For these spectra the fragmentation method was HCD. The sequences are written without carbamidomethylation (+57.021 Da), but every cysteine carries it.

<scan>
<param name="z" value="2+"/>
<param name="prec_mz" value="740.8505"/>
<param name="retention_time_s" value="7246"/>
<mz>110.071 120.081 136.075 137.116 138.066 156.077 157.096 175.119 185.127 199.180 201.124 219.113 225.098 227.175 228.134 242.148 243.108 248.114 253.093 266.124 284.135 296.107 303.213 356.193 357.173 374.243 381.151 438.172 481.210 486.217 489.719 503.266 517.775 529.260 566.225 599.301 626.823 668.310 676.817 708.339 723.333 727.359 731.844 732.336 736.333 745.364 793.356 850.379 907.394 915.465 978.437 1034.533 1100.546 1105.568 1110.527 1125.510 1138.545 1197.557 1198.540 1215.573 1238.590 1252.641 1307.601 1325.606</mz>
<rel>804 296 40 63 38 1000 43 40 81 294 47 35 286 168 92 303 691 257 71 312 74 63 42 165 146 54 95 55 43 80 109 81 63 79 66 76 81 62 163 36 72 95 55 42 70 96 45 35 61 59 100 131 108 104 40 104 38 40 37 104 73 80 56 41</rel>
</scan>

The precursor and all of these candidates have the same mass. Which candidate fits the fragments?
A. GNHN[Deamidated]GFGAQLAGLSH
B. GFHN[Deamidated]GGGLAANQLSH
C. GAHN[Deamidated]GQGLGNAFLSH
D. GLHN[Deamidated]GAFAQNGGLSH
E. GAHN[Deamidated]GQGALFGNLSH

Answer: C
Count the b and y ions that match: 6 for A, 6 for B, 21 for C, 6 for D and 14 for E.

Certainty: very high
Peak assignments: imm. H at 110.071, imm. F at 120.081, y1-H2O at 138.066, y1 at 156.077, LS internal at 201.124, AF internal at 219.113, y2-H2O at 225.098, GLG internal at 228.134, y2 at 243.108, b3-H2O at 248.114, HN[Deamidated] internal at 253.093, b3 at 266.124, y3 at 356.193, b4 at 381.151, b5 at 438.172, b11-NH3(2+) at 481.210, b11(2+) at 489.719, y4 at 503.266, b6 at 566.225, y13-NH3(2+) at 668.310, y13(2+) at 676.817, a8 at 708.339, y7-H2O at 727.359, precursor-H2O(2+) at 731.844, precursor-NH3(2+) at 732.336, b8 at 736.333, y7 at 745.364, b9 at 793.356, b10 at 907.394, y9 at 915.465, b11 at 978.437, y11 at 1100.546, b12 at 1125.510, y12-H2O at 1197.557, y12-NH3 at 1198.540, y12 at 1215.573, b13 at 1238.590, b14-H2O at 1307.601, b14 at 1325.606